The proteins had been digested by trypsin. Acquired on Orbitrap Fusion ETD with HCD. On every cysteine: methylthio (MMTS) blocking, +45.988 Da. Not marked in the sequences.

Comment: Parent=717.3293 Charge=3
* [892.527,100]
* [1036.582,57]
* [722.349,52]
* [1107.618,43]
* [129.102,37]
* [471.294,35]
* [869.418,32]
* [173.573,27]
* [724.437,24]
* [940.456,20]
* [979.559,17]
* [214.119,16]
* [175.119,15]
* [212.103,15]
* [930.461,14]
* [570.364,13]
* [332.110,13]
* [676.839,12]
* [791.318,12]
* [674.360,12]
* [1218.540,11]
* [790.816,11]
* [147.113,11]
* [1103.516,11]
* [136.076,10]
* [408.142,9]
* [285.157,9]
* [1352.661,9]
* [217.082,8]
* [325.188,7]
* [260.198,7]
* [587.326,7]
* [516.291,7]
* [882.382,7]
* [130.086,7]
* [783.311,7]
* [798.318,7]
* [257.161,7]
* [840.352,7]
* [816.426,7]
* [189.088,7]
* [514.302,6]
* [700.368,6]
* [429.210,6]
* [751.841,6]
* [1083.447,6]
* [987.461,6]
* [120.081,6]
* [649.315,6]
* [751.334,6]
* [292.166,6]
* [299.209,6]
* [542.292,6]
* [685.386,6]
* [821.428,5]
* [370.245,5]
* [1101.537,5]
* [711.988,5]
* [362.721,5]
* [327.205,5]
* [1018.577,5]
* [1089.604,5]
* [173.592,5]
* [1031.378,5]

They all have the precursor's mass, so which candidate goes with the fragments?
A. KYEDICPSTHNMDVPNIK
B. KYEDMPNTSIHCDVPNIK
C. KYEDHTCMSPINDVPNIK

Chosen: A (KYEDICPSTHNMDVPNIK). For the b and y ions, the match counts are 16 for A, 8 for B and 8 for C.

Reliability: almost certain, 99%
Marked peaks: y1-H2O (129.102), y1-NH3 (130.086), immonium Y (136.076), y1 (147.113), y2 (260.198), b2 (292.166), int(PNI) (325.188), int(YED) (408.142), y4 (471.294), y5 (570.364), b5 (649.315), y12^2+ (676.839), y6 (685.386), y13^2+ (751.334), y13^2+ isotope (751.841), b13^2+ (790.816), b13^2+ isotope (791.318), b6 (798.318), y7 (816.426), b14^2+ (840.352), y8 (930.461), b9 (1083.447), y12 (1352.661)